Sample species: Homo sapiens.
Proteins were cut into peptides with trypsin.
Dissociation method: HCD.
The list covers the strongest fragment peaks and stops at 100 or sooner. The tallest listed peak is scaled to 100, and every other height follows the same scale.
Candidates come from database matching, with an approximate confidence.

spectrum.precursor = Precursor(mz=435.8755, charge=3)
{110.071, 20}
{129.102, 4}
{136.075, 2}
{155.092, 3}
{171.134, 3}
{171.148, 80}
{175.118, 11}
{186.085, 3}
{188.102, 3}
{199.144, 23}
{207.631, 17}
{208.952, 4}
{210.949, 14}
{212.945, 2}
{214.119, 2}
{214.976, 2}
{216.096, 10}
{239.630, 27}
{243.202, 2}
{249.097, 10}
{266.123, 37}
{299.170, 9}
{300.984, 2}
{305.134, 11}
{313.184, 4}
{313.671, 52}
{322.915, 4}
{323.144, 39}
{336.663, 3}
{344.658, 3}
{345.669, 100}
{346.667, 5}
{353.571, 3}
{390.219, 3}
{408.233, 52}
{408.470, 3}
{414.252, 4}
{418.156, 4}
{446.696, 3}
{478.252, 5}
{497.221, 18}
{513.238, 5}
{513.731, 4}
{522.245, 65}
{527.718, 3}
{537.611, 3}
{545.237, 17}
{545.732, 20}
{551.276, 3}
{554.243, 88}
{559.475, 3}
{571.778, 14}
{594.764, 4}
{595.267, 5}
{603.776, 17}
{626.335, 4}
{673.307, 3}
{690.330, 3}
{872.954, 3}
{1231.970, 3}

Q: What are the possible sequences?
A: VVNTSDPDM(+15.99)RR - secure

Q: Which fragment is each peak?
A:
mz,ion
175.118,y1+
478.252,y3+
239.630,y3++
690.330,y5+
345.669,y5++
446.696,y7++
497.221,y8++
554.243,y9++
603.776,y10++
199.144,b2+
313.184,b3+
414.252,y3-CH4SO+
207.631,y3-CH4SO++
626.335,y5-CH4SO+
673.307,y5-NH3+
313.671,y5-CH4SO++
336.663,y5-H2O++
522.245,y9-CH4SO++
545.237,y9-H2O++
545.732,y9-NH3++
571.778,y10-CH4SO++
595.267,y10-NH3++
171.148,a2+
188.102,int(NT-CO)
214.119,int(VN)
216.096,int(NT)
418.156,int(NTSD)

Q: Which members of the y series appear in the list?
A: y1, y3, y5, y7, y8, y9 and y10.

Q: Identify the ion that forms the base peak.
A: m/z 345.669 is y5++: the last 5 residues (PDMRR), charge 2+.

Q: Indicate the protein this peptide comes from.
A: Endoplasmic reticulum membrane protein complex subunit 7 (EMC7, Q9NPA0), residues 182 to 192.